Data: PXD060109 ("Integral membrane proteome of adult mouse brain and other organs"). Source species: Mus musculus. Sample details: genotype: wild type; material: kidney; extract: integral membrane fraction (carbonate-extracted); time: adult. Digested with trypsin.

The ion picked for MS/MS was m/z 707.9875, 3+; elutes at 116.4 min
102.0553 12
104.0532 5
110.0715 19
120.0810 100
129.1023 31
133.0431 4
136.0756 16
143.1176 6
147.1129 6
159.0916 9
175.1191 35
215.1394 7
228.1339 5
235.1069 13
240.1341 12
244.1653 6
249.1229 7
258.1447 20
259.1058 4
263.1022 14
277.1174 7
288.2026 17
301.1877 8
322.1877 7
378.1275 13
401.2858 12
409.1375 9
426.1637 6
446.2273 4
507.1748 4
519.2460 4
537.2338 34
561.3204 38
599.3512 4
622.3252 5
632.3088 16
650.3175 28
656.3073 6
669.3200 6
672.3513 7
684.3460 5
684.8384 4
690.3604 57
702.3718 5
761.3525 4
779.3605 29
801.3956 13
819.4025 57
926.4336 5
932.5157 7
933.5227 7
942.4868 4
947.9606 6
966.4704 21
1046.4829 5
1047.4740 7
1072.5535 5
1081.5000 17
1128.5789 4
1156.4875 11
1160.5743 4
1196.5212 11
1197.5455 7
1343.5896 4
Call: KEC[+47.9847]KIEFDDFEEC[+57.0215]LLR - moderate
Observed mass: 2120.941 Da
Labelled peaks: 102.0553 immonium E, 120.0810 immonium F, 133.0431 immonium C(cam), 175.1191 y1, 235.1069 int(FD-CO), 240.1341 b2-H2O, 249.1229 int(EF-CO), 258.1447 b2, 259.1058 int(EF-H2O), 263.1022 int(FD), 277.1174 int(EF), 288.2026 y2, 378.1275 int(FDD), 401.2858 y3, 409.1375 b3, 507.1748 int(EFDD), 537.2338 b4, 561.3204 y4, 622.3252 a5, 632.3088 b5-H2O, 650.3175 b5, 672.3513 y5-H2O, 690.3604 y5, 761.3525 b6-H2O, 779.3605 b6, 801.3956 y6-H2O, 819.4025 y6, 926.4336 b7, 966.4704 y7, 1081.5000 y8, 1156.4875 b9, 1196.5212 y9, 1343.5896 y10